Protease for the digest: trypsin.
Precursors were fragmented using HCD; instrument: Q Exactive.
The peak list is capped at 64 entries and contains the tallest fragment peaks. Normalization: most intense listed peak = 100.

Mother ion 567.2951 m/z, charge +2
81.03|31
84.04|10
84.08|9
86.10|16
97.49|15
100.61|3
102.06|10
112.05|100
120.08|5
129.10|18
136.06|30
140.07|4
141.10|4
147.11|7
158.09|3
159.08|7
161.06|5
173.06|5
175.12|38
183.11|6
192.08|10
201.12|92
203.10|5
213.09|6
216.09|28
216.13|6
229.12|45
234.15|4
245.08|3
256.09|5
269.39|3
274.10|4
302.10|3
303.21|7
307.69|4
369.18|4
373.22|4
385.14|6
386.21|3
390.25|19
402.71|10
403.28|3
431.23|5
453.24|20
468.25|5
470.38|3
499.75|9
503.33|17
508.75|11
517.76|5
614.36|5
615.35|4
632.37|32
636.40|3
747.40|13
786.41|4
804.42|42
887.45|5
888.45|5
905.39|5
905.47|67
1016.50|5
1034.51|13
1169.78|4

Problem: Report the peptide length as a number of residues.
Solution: Length: 10 residues.

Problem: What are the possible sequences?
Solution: {"VETGDELSKR": 0.99}

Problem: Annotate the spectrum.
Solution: 84.04: imm. E-H2O; 84.08: imm. K-NH3; 86.10: imm. L/I; 102.06: imm. E; 158.09: y(1)-NH3; 159.08: internal-TG; 173.06: internal-GD; 175.12: y(1); 201.12: a(2); 216.13: internal-SK; 229.12: b(2); 245.08: internal-DE; 256.09: internal-TGD-H2O; 274.10: internal-TGD; 302.10: internal-GDE; 303.21: y(2); 307.69: y(5)-H2O^2; 369.18: b(4)-H2O; 373.22: y(3)-NH3; 390.25: y(3); 402.71: y(7)^2; 453.24: y(8)^2; 503.33: y(4); 508.75: y(9)-H2O^2; 517.76: y(9)^2; 614.36: y(5)-H2O; 615.35: y(5)-NH3; 632.37: y(5); 747.40: y(6); 786.41: y(7)-H2O; 804.42: y(7); 887.45: y(8)-H2O; 888.45: y(8)-NH3; 905.47: y(8); 1016.50: y(9)-H2O; 1034.51: y(9)

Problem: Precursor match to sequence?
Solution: With a calculated m/z of 567.2935, the error comes to +2.8 ppm.

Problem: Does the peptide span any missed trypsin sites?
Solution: Missed after K9; count 1.

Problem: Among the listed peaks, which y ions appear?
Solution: y1, y2, y3, y4, y5, y6, y7, y8 and y9.